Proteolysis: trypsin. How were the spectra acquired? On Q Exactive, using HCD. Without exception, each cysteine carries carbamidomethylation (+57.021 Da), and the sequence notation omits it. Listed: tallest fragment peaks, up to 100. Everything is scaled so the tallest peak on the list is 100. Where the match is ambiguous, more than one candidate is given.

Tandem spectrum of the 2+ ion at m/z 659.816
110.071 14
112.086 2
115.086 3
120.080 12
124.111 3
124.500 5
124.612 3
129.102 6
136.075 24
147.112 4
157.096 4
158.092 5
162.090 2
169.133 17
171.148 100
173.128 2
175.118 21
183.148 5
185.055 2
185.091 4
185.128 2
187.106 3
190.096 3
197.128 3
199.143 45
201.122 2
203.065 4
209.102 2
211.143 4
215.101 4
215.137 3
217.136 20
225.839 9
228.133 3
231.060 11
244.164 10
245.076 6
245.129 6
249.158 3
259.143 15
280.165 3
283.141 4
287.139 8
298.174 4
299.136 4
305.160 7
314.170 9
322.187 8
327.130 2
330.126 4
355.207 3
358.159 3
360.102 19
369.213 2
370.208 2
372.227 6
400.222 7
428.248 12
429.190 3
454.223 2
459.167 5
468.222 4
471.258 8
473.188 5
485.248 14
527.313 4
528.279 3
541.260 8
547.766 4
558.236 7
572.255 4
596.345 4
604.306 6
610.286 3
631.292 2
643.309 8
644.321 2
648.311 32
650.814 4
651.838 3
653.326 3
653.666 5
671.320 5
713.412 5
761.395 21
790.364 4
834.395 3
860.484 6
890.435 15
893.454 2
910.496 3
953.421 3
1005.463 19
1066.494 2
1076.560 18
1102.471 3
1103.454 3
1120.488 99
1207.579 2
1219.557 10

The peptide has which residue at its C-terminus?
Arginine, symbol R.

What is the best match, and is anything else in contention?
VVDDEIYYFR
Conf.: 99%

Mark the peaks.
112.086 imm R-NH3
120.080 imm F
136.075 imm Y
158.092 y1-NH3
171.148 a2
175.118 y1
187.106 VD-CO internal
199.143 b2
203.065 DD-CO internal
215.101 VD internal
231.060 DD internal
245.076 DE internal
299.136 YY-CO internal
305.160 y2-NH3
314.170 b3
322.187 y2
327.130 YY internal
330.126 VDD internal
358.159 DEI internal
360.102 DDE internal
459.167 VDDE internal
468.222 y3-NH3
473.188 DDEI internal
485.248 y3
558.236 b5
610.286 y9^2+
648.311 y4
650.814 precursor-H2O^2+
671.320 b6
761.395 y5
890.435 y6
1005.463 y7
1102.471 y8-H2O
1103.454 y8-NH3
1120.488 y8
1219.557 y9

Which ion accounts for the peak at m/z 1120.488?
The identity of the m/z 1120.488 peak is y8: the last 8 residues (DDEIYYFR), charge 1+.

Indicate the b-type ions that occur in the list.
b2, b3, b5 and b6.

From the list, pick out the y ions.
y1, y2, y3, y4, y5, y6, y7, y8 and y9.

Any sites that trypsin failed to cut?
None were missed.